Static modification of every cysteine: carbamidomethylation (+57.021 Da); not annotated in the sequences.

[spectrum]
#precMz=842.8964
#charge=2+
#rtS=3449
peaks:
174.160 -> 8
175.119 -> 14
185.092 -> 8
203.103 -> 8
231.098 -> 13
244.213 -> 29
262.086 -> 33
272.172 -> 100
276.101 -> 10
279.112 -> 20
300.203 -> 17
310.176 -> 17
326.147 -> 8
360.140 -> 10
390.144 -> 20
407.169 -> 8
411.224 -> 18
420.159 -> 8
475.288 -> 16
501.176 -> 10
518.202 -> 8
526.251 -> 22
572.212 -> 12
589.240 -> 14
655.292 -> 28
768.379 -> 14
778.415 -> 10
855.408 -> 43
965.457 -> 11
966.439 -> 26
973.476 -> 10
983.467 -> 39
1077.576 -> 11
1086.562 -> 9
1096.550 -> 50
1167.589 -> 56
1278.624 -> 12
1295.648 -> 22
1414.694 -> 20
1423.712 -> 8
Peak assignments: 310.18: y2 | 411.22: y3 | 526.25: y4 | 655.29: y5 | 768.38: y6 | 855.41: y7 | 983.47: y8 | 1096.55: y9 | 1167.59: y10 | 1295.65: y11 | 1423.71: y12 | 262.09: b3 | 390.14: b4 | 518.20: b5 | 589.24: b6 | 965.46: y8-18 | 966.44: y8-17 | 1278.62: y11-17 | 326.15: b4-64 | 501.18: b5-17 | 572.21: b6-17 | 276.10: int M(+15.99)Q
Call: GGM(+15.99)QQAIQSIEDTYK, 0.99
Modified residues: oxidation on M3; Chemical formula: C70H113N19O27S; Monoisotopic mass: 1683.7774 Da; Error: +0.5 ppm

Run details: The sample derives from Entamoeba histolytica HM-1:IMSS. Proteins were digested with trypsin. Mass spectrometer: Orbitrap Fusion Lumos.